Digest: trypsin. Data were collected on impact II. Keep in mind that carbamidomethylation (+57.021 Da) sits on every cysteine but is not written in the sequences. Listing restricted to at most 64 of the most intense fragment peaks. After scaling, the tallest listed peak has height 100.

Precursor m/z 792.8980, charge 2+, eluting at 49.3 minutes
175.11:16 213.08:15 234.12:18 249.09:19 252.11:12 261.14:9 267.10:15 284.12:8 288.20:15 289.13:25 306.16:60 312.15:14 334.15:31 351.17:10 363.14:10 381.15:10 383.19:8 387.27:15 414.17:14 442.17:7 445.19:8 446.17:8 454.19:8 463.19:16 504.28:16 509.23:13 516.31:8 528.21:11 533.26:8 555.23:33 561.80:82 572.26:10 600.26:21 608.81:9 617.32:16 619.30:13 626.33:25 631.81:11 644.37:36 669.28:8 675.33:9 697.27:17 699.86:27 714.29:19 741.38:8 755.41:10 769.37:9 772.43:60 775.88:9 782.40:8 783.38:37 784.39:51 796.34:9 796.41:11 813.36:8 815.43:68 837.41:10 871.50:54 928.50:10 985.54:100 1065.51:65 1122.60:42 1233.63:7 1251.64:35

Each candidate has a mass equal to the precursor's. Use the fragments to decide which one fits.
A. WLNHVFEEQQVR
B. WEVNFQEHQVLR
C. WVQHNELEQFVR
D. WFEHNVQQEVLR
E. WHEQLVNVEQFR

D
For the b and y ions, the match counts are 1 for A, 3 for B, 1 for C, 17 for D and 1 for E.

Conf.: 99%
Fragment ions: 288.20 [y(2)], 306.16 [a(2)], 334.15 [b(2)], 363.14 [int EHN-H2O], 381.15 [int EHN], 387.27 [y(3)], 445.19 [b(3)-H2O], 463.19 [b(3)], 516.31 [y(4)], 561.80 [y(9)++], 572.26 [a(4)], 600.26 [b(4)], 617.32 [y(10)-H2O++], 626.33 [y(10)++], 644.37 [y(5)], 697.27 [b(5)-NH3], 699.86 [y(11)++], 714.29 [b(5)], 755.41 [y(6)-NH3], 772.43 [y(6)], 784.39 [p-NH3++], 796.34 [b(6)-NH3], 813.36 [b(6)], 871.50 [y(7)], 985.54 [y(8)], 1122.60 [y(9)], 1233.63 [y(10)-H2O], 1251.64 [y(10)]